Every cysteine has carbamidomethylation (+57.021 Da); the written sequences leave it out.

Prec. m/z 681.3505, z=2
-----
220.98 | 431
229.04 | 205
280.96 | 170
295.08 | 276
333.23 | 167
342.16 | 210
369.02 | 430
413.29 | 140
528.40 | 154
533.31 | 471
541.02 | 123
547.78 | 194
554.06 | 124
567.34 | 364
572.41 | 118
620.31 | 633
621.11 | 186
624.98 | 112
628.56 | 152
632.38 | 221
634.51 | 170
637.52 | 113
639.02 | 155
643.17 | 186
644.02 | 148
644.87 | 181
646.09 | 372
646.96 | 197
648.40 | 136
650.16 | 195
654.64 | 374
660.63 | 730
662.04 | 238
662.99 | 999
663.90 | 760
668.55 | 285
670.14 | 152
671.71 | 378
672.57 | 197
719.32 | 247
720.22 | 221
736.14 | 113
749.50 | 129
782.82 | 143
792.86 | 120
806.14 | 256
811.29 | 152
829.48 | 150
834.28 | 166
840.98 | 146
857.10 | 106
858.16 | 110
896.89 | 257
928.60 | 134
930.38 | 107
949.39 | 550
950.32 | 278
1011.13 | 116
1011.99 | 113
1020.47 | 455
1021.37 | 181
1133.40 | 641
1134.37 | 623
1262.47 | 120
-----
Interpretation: VELADDVSSIWK
Confidence: 99%
Modified residues: none | Calculated monoisotopic mass: 1360.6874 Da | Bond coverage: 9 of 11 | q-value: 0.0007 | Observed mass: 1360.686 Da | Residues whose order the peaks leave open: S9-I10, W11-K12
Peak assignments:
* 333.23 = y2
* 533.31 = y4
* 620.31 = y5
* 719.32 = y6
* 834.28 = y7
* 949.39 = y8
* 1020.47 = y9
* 1133.40 = y10
* 567.34 = y10^2
* 1262.47 = y11
* 229.04 = b2
* 342.16 = b3
* 413.29 = b4
* 643.17 = b6
* 829.48 = b8
* 811.29 = b8-H2O
* 950.32 = y8 iso1
* 1021.37 = y9 iso1

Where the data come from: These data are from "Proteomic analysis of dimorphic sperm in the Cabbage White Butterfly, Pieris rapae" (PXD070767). Source organism: Pieris rapae rapae. Recorded for this sample: health: wild-caught adult male. The protease used was trypsin. How were the spectra acquired? On Orbitrap Fusion Lumos, using CID. The fragment scans are low resolution (about ±0.5 m/z).